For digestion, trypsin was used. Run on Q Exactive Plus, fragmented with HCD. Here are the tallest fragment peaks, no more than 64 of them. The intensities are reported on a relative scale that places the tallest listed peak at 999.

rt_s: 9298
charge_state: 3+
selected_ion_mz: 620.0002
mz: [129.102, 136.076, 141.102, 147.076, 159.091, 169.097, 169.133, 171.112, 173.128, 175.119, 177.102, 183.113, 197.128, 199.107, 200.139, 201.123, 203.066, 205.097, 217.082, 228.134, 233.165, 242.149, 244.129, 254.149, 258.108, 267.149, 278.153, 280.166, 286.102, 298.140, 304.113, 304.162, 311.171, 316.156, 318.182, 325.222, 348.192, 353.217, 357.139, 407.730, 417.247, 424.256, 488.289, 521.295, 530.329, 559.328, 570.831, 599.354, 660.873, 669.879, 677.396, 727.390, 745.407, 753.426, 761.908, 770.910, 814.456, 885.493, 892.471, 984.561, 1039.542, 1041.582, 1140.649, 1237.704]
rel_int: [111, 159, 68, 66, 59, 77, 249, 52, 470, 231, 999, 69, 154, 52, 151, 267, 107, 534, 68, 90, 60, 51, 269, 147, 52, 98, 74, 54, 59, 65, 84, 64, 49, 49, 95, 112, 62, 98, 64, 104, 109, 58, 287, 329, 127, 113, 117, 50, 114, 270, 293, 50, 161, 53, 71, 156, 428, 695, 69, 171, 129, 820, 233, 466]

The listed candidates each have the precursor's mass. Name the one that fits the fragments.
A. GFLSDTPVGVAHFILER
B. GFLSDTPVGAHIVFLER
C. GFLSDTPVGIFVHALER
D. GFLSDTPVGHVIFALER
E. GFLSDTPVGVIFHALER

It's A: GFLSDTPVGVAHFILER.

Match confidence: 0.99
Assignments: 169.13 (int(PV-CO)), 171.11 (int(VA)), 175.12 (y1), 177.10 (a2), 197.13 (int(PV)), 199.11 (int(TP)), 203.07 (int(SD)), 205.10 (b2), 217.08 (int(DT)), 228.13 (int(GVA)), 254.15 (int(PVG)), 286.10 (int(SDT-H2O)), 304.11 (int(SDT)), 304.16 (y2), 318.18 (b3), 353.22 (int(PVGV)), 407.73 (y6(2+)), 417.25 (y3), 424.26 (int(PVGVA)), 521.30 (y9(2+)), 530.33 (y4), 570.83 (y10(2+)), 660.87 (y12-H2O(2+)), 669.88 (y12(2+)), 677.40 (y5), 727.39 (y13(2+)), 761.91 (y14-H2O(2+)), 770.91 (y14(2+)), 814.46 (y6), 885.49 (y7), 892.47 (y16-NH3(2+)), 984.56 (y8), 1041.58 (y9), 1140.65 (y10), 1237.70 (y11)
Likely co-fragmented peptide: TVFFWAPIMK/2 at m/z 620.33, with 201.12 (b2), 278.15 (y2), 348.19 (b3), 488.29 (y4), 559.33 (y5), 745.41 (y6), 1039.54 (y8)